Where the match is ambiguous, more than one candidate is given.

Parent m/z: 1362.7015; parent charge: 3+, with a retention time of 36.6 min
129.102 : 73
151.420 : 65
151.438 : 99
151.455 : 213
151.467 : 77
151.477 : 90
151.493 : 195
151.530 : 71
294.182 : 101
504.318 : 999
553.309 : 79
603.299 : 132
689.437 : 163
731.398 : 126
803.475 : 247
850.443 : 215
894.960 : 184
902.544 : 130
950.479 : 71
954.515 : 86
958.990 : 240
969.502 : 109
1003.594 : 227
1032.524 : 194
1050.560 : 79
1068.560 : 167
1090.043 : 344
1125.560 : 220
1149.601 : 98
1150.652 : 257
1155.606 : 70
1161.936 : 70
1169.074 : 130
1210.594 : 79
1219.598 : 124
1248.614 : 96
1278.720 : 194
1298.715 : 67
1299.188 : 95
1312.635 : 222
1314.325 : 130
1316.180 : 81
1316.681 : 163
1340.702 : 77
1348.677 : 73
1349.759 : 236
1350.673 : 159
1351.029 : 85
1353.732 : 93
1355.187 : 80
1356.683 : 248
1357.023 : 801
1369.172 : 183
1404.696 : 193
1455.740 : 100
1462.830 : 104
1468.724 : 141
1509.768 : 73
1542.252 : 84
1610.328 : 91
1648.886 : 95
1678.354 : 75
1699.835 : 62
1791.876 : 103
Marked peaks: y1-H2O (129.10), y2 (294.18), y4 (504.32), b6 (603.30), y6 (689.44), b7 (731.40), y7 (803.48), b8-H2O (850.44), b17²⁺ (894.96), y8 (902.54), b18-NH3²⁺ (950.48), y18²⁺ (954.52), b18²⁺ (958.99), b9 (969.50), y9 (1003.59), b19²⁺ (1032.52), b10-H2O (1050.56), b10 (1068.56), b20²⁺ (1090.04), b21²⁺ (1125.56), y21²⁺ (1149.60), y10 (1150.65), b11 (1155.61), b22²⁺ (1169.07), b23-H2O²⁺ (1210.59), b23²⁺ (1219.60), y11 (1278.72), b25²⁺ (1312.64), y24²⁺ (1316.18), y24²⁺ iso1 (1316.68), b13 (1340.70), y12 (1349.76), prec-H2O³⁺ (1356.68), prec-NH3³⁺ (1357.02), b26²⁺ (1369.17), b27²⁺ (1404.70), b14 (1455.74), y13 (1462.83), b28²⁺ (1468.72), y28²⁺ (1509.77), b29²⁺ (1542.25), y15 (1648.89), y31²⁺ (1678.35), b34²⁺ (1791.88)
Proposed sequence: VSLSTDKHTVSGKDFSVQFDASTGELAQFTVNGKPLFK
Confidence: very strong
Competing matches: none found
Calculated mass: 4085.0746 Da
Precursor mass error: +2.0 ppm
Matched intensity: 80%
Cleavages seen: 24 of 37
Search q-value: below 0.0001
Protein: beta-galactosidase (Amuc_0824, B2UQC2)
Location: 795-832
Protein's organism: Akkermansia muciniphila
Residues the ladder does not order: V1-D6, H8-T9, G12-K13, F15-V17, G24-E25, G33-K34, P35-L36, F37-K38

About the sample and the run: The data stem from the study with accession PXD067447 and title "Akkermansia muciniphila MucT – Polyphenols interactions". The sample was obtained from Akkermansia muciniphila ATCC BAA-835. The sample: strain: MucT (ATCC BAA-835); material: cells; medium: basal medium; treatment: vehicle control; time: 21 h. Proteins were cut into peptides with trypsin. The mass spectrometer used was Orbitrap Exploris 480, with HCD as the fragmentation method.